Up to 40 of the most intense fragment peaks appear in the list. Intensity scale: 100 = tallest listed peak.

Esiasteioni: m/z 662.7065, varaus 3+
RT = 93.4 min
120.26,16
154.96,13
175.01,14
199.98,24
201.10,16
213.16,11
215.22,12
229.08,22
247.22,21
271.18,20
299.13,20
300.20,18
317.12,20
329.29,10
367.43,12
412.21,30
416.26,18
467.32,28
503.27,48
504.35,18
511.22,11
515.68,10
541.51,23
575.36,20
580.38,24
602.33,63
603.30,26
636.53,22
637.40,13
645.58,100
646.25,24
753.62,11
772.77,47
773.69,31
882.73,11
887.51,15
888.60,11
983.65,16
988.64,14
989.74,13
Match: GAAVLVSVPGFTGDIVSVAAR
Chance of being right: 99%
Also possible: none close
Chemical formula: C89H148N24O27 | Mass error: +1.6 ppm | Matched intensity: 61% | Bonds covered: 12 of 20 | From protein: Putative thiamine-phosphate pyrophosphorylase (TMP pyrophosphorylase) (TMP-PPase) (Thiamine-phosphate synthase) (KEC54_13310, A0A1P8QUG3) | Location: 72-92 | Protein's organism: Methylorubrum extorquens
Fragment assignments: 175.01 (y(1)), 199.98 (b(3)), 229.08 (y(2)-NH3), 271.18 (a(4)), 299.13 (b(4)), 317.12 (y(3)), 412.21 (b(5)), 416.26 (y(4)), 503.27 (y(5)), 504.35 (y(5) isotope), 511.22 (b(6)), 541.51 (b(12)-H2O(2+)), 580.38 (b(7)-H2O), 602.33 (y(6)), 603.30 (y(6) isotope), 636.53 (b(14)(2+) or y(13)-H2O(2+)), 645.58 (y(13)(2+)), 887.51 (y(9)), 888.60 (y(9) isotope), 988.64 (y(10))

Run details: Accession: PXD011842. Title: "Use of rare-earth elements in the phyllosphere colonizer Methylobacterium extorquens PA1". The sample derives from Methylorubrum extorquens PA1. The sample: strain: PA1; material: bacterial cells. The peptides come from proteins digested with trypsin. These are HCD spectra acquired on Orbitrap Fusion. Fragment masses are of low resolution, good to about 0.5 m/z.